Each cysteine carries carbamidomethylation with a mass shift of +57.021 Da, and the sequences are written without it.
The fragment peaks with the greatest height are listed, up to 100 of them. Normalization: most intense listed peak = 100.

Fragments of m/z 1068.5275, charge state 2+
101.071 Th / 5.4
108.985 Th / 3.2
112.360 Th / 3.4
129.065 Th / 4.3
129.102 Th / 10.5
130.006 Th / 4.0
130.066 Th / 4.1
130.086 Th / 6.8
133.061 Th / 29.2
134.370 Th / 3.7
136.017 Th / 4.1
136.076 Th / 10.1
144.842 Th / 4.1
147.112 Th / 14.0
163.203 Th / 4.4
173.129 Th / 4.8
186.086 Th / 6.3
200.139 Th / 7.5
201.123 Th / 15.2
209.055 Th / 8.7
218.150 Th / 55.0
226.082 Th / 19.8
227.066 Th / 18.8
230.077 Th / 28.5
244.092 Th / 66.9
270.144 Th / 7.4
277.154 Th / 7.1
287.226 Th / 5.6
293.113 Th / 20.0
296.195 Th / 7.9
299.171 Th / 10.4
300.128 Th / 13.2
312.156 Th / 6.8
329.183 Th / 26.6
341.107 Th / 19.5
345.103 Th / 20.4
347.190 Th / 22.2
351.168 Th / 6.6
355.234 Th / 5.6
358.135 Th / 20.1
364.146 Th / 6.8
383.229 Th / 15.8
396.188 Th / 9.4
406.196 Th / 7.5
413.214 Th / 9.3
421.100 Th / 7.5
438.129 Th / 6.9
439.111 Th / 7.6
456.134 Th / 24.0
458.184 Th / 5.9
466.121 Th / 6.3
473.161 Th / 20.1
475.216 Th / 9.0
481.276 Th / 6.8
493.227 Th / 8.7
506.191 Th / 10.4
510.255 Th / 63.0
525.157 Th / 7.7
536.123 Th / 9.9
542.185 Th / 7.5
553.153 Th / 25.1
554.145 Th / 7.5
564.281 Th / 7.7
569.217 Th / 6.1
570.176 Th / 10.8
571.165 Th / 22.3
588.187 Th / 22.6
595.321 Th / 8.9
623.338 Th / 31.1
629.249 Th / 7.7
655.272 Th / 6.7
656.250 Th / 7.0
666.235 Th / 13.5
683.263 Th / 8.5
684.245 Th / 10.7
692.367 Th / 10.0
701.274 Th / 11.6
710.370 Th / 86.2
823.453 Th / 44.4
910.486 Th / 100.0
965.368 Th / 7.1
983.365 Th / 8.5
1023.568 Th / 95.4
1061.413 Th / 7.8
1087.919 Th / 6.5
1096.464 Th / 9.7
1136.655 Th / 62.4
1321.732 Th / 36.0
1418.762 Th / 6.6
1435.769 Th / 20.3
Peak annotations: 147.112 [y1 +K], 218.150 [y2 +A], 347.190 [y3 +E], 510.255 [y4 +Y], 623.338 [y5 +L], 710.370 [y6 +S], 823.453 [y7 +L], 910.486 [y8 +S], 1023.568 [y9 +L], 1136.655 [y10 +I], 1321.732 [y12 +GQ], 1435.769 [y13 +N], 244.092 [b2 +DQ], 358.135 [b3 +N], 473.161 [b4 +D], 588.187 [b5 +D], 701.274 [b6 +L], 129.102 [y1-H2O], 130.086 [y1-NH3], 200.139 [y2-H2O], 201.123 [y2-NH3], 329.183 [y3-H2O], 493.227 [y4-NH3], 226.082 [b2-H2O], 227.066 [b2-NH3], 341.107 [b3-NH3], 456.134 [b4-NH3], 570.176 [b5-H2O], 571.165 [b5-NH3], 683.263 [b6-H2O], 684.245 [b6-NH3], 983.365 [b9-NH3], 186.086 [int. GQ], 230.077 [int. ND], 277.154 [int. LY], 293.113 [int. YE], 299.171 [int. GQI], 300.128 [int. NGQ], 345.103 [int. NDD], 355.234 [int. QIL], 406.196 [int. LYE], 413.214 [int. LNGQ], 458.184 [int. NDDL], 101.071 [Imm-Q], 136.076 [Imm-Y]
Putative IDs:
- DQNDDLNGQILSLSLYEAK 99%
PTMs: none; Formula: C91H146N24O35; Calculated mass: 2135.0382 Da; Precursor mass error: +1.0 ppm; Matched intensity: 76%; Precursor neutral mass: 2135.040 Da

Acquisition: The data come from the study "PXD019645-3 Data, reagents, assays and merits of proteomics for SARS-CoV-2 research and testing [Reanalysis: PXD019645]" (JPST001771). Experimental condition: material: cells. The protease used was trypsin. Spectrometer: Orbitrap Fusion Lumos.